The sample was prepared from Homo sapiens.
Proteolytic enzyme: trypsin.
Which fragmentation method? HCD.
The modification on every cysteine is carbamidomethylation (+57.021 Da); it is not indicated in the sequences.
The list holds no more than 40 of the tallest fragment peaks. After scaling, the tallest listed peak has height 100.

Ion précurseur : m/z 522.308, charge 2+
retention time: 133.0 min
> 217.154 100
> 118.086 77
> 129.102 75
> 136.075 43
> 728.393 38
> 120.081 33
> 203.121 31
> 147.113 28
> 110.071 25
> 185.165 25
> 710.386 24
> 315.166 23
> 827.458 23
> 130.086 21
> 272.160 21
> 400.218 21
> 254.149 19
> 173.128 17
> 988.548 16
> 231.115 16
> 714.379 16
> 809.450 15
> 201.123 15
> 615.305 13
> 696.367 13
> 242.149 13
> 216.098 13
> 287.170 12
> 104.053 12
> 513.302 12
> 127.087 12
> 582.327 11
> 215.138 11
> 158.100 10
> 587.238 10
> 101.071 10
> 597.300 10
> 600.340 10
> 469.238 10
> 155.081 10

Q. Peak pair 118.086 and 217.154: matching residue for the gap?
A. The separation is 99.068, consistent with valine (V) at residue mass 99.068.

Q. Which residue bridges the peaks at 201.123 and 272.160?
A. Here the gap is 71.037, a match for alanine (A) with its residue mass of 71.037.

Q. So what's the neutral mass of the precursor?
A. The m/z less the proton mass (1.00728), all multiplied by 2, is 1042.601 Da.

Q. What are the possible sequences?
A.
* ISALQSAGVVV | 0.99

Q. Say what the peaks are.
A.
ion	m/z
y2	217.154
y1	118.086
b8	728.393
b8-H2O	710.386
internal SAGV	315.166
b9	827.458
b3	272.160
internal SALQ	400.218
b3-H2O	254.149
a2	173.128
b9-H2O	809.450
b2	201.123
internal LQ	242.149
internal QS	216.098
b5	513.302
b6-H2O	582.327
immonium Q	101.071
b6	600.340

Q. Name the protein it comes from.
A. Succinate--CoA ligase [ADP/GDP-forming] subunit alpha, mitochondrial (SUCLG1, P53597), residues 315 to 325.